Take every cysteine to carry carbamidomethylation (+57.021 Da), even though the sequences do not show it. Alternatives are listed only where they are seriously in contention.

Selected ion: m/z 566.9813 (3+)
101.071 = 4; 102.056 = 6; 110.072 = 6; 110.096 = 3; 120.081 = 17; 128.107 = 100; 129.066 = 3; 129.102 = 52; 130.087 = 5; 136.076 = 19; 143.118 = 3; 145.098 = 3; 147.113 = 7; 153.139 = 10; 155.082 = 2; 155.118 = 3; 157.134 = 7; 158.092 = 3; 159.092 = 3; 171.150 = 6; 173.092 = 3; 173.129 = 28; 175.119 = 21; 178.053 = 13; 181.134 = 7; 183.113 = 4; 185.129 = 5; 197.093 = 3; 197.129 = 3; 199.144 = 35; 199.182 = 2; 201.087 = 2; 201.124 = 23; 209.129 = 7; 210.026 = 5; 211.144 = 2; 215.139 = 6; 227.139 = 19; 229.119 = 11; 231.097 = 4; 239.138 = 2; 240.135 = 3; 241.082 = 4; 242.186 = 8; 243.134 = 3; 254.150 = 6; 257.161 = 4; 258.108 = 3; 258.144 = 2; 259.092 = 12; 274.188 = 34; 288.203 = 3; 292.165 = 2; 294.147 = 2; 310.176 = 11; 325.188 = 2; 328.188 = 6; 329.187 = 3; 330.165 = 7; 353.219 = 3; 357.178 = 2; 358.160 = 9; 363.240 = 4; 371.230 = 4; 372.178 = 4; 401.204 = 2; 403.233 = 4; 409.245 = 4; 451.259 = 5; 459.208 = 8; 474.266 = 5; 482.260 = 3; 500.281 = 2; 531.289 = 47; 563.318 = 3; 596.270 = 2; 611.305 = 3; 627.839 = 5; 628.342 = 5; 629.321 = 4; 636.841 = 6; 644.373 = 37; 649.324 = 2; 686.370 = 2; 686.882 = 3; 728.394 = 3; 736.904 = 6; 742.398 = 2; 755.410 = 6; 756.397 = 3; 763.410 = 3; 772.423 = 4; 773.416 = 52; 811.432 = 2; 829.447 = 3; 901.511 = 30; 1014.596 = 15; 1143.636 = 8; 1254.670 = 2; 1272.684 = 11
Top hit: [Acetyl]-LATVEELKEIGAEVR
P(correct): 99%
Modifications: acetylation on the N-terminus
Molecular formula: C74H127N19O26
Calculated monoisotopic mass: 1697.9200 Da
Explained intensity: 74%
Bond coverage: 14 of 14
Precursor neutral mass: 1697.922 Da
Peak assignments: 101.071 = internal GA-CO; 102.056 = Imm-E; 128.107 = a1; 129.066 = internal GA; 145.098 = internal AT-CO; 155.082 = internal AT-H2O; 158.092 = y1-NH3; 173.092 = internal AT; 173.129 = internal TV-CO; 175.119 = y1; 183.113 = internal TV-H2O; 199.144 = a2; 201.087 = internal AE; 201.124 = internal TV; 209.129 = b2-H2O; 215.139 = internal EL-CO; 227.139 = b2; 229.119 = internal VE; 231.097 = internal EE-CO; 240.135 = internal KE-H2O; 241.082 = internal EE-H2O; 242.186 = internal LK; 243.134 = internal EL; 257.161 = y2-NH3; 258.108 = internal GAE; 258.144 = internal KE; 259.092 = internal EE; 274.188 = y2; 310.176 = b3-H2O; 328.188 = b3; 330.165 = internal TVE; 353.219 = internal ELK-H2O; 357.178 = internal GAEV; 358.160 = internal VEE; 371.230 = internal ELK; 372.178 = internal EEL; 401.204 = internal ATVE; 403.233 = y3; 409.245 = b4-H2O; 451.259 = y8^2+; 459.208 = internal TVEE; 474.266 = y4; 531.289 = y5; 563.318 = y10-H2O^2+; 627.839 = y11-H2O^2+; 628.342 = y11-H2O^2+ isotope; 636.841 = y11^2+; 644.373 = y6; 686.370 = y12^2+; 728.394 = y13-NH3^2+; 736.904 = y13^2+; 755.410 = y7-H2O; 756.397 = y7-NH3; 763.410 = y14-H2O^2+; 772.423 = y14^2+; 773.416 = y7; 901.511 = y8; 1014.596 = y9; 1143.636 = y10; 1254.670 = y11-H2O; 1272.684 = y11

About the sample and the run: Sample organism: Homo sapiens. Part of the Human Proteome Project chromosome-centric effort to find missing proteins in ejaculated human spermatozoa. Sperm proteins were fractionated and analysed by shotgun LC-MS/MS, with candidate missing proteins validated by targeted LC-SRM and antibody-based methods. Recorded for this sample: material: ejaculated spermatozoa. The digestion used trypsin. The fragments were produced by HCD.